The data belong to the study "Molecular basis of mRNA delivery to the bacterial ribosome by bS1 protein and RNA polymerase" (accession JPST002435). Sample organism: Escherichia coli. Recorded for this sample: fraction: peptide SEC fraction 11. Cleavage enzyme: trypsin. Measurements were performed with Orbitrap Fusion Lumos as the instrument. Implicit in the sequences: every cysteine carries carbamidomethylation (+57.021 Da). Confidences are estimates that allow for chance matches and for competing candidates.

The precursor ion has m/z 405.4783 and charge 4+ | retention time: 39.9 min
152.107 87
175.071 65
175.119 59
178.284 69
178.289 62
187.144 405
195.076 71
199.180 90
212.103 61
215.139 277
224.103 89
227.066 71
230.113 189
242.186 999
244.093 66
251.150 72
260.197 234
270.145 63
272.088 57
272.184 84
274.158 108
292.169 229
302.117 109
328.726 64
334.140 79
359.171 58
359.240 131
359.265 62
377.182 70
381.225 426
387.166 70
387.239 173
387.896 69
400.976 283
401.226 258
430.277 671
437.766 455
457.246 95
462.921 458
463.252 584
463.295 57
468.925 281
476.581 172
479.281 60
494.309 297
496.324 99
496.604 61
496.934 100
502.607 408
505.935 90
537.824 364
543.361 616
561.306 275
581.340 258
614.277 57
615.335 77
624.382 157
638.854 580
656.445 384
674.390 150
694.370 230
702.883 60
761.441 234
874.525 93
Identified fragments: y2 = 260.20, y3 = 359.27, y4 = 496.32, y5 = 624.38, y6 = 761.44, y6^2+ = 381.23, y7 = 874.53, y7^2+ = 437.77, y8^2+ = 494.31, y9^2+ = 537.82, y10^2+ = 581.34, y10^3+ = 387.90, y11^2+ = 638.85, y12^2+ = 702.88, y12^3+ = 468.93, y13^3+ = 502.61, b2 = 215.14, y2-18 = 242.19, y12-17^2+ = 694.37, b6-18 = 614.28, a2 = 187.14, precursor-18^4+ = 400.98, precursor-17^4+ = 401.23, internal SS = 175.07, internal TQ-18 = 212.10, internal TQ = 230.11, internal QD = 244.09, internal LH = 251.15
Peptide: LTQDSSLLHQHVLK
Est. probability: 99%
Alternative assignments: n/a
Modified residues: none; Elemental formula: C71H119N21O22; Calculated mass: 1617.8839 Da; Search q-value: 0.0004; From protein: Esterase FrsA (frsA, P04335); Neutral mass: 1617.884 Da; Order not shown by the fragments: L13-K14